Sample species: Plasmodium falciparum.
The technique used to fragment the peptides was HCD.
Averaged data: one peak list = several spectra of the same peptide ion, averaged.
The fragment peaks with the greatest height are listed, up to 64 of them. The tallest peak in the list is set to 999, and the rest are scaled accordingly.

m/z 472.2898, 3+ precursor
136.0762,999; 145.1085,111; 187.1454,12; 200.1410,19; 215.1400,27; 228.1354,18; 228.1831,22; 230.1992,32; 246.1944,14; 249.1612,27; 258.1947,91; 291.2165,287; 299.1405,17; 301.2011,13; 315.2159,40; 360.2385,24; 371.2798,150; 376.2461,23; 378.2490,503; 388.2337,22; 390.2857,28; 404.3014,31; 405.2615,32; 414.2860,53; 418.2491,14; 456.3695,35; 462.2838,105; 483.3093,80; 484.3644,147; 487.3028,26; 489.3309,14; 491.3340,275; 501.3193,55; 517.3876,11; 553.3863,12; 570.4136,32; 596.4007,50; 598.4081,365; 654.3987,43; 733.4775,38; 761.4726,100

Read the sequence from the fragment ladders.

With m/z 472.2898 and charge 3+, the precursor has a neutral mass of 1413.848 Da.

We read the y series from the C-terminus, starting from water plus a proton (19.018):
y1 291.2165: +272.1987 = K(+144.10)
y2 378.2490: +87.0325 = S
y3 491.3340: +113.0850 = L/I
y4 654.3987: +163.0647 = Y
MH+ minus the last y ion: 760.46 = an open gap

Take a proton (1.007) as the start and read the b series from the N-terminus:
b1 258.1947: +257.1874 = L/I with the terminal +144.10
b2 371.2798: +113.0851 = L/I
b3 484.3644: +113.0846 = L/I
b4 598.4081: +114.0437 = N
b5 761.4726: +163.0645 = Y

The matching peptide is [iTRAQ4plex]-ILLNYYLSK[iTRAQ4plex]; 1413.848 Da is its calculated mass. Note that the steps do not separate L from I.

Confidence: 99%
Annotated peaks: 136.0762 (Imm-Y); 145.1085 (tag ion); 200.1410 (LN-28 internal); 228.1354 (LN internal); 230.1992 (a1); 258.1947 (b1); 291.2165 (y1); 360.2385 (y2-18); 371.2798 (b2); 378.2490 (y2); 456.3695 (a3); 484.3644 (b3); 491.3340 (y3); 570.4136 (a4); 598.4081 (b4); 654.3987 (y4); 733.4775 (a5); 761.4726 (b5)